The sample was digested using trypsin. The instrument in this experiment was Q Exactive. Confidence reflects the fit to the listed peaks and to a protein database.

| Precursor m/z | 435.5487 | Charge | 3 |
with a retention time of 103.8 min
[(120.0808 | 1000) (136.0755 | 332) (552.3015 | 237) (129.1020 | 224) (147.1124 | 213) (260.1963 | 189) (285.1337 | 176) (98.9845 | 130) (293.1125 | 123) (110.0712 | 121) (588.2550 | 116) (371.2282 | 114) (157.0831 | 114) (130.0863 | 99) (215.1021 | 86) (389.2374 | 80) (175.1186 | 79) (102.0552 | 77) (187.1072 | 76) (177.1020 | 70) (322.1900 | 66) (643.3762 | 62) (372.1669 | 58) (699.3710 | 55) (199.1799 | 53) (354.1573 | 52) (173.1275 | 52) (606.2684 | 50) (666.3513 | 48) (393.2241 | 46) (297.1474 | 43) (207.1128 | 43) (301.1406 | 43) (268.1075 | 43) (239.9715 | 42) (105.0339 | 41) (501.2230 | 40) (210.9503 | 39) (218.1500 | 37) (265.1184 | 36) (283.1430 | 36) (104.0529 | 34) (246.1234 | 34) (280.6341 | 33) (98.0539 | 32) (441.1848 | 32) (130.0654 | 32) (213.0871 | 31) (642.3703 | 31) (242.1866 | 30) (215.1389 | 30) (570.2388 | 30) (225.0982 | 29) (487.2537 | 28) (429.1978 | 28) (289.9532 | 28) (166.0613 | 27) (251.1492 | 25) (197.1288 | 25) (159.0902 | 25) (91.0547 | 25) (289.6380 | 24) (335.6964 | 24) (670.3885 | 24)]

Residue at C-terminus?
It is lysine (K).

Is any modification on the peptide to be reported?
No modification to report.

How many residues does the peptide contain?
A total of 10 residues.

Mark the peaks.
y1 +K 147.1124
y2 +L 260.1963
y3 +E 389.2374
y4 +Y 552.3015
y5 +F 699.3710
b2 +FH 285.1337
b3 +S 372.1669
b5 +FS 606.2684
y1-H2O 129.1020
y1-NH3 130.0863
y2-H2O 242.1866
y3-H2O 371.2282
b3-H2O 354.1573
b4-H2O 501.2230
b5-H2O 588.2550
int HS 225.0982
int YE-CO 265.1184
int YE 293.1125
E immonium 102.0552
H immonium 110.0712
F immonium 120.0808
Y immonium 136.0755

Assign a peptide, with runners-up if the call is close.
1) FHSFSFYELK [99%]

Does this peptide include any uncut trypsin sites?
Zero.

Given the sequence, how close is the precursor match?
Calculated m/z: 435.5485; error: +0.4 ppm.

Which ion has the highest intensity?
The peak at m/z 120.0808 belongs to F immonium, i.e. the immonium ion of phenylalanine.

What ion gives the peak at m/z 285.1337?
m/z 285.1337 = b2; the first 2 residues (FH), charge 1+.